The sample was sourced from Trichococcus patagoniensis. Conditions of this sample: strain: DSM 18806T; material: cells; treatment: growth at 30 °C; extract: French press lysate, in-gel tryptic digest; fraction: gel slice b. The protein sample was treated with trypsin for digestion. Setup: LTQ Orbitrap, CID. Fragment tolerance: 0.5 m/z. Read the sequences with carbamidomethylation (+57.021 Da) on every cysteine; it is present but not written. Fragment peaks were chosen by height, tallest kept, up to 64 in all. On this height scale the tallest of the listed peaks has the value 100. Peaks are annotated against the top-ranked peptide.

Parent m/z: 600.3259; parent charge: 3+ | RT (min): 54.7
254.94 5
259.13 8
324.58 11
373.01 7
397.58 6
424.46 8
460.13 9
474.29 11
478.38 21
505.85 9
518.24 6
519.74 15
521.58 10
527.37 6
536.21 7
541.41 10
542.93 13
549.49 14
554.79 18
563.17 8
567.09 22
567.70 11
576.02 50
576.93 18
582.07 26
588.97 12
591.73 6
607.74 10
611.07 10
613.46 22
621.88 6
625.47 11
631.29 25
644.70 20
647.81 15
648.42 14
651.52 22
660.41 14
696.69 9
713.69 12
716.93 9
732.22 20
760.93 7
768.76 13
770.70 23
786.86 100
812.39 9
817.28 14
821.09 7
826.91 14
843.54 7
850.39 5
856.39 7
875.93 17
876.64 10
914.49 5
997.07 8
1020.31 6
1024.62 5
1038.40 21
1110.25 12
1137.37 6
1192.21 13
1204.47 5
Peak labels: 478.38 y4; 549.49 y5 +A; 648.42 y6 +V; 876.64 y8 +DL; 786.86 y14^2+; 843.54 y15^2+ +L; 1038.40 b9; 519.74 b9^2+; 576.02 b10^2+ +L; 770.70 b14^2+; 826.91 b15^2+ +L
Match: LLEEHTAEDLVAAFLK (secure)
Modifications: none; Elemental formula: C82H131N19O26; Calculated monoisotopic mass: 1797.9513 Da; Precursor error: +2.6 ppm; Source protein: DEAD-box ATP-dependent RNA helicase CshA (cshA, A0A2T5IF61); Order taken from the database: E3-E8, A13-F14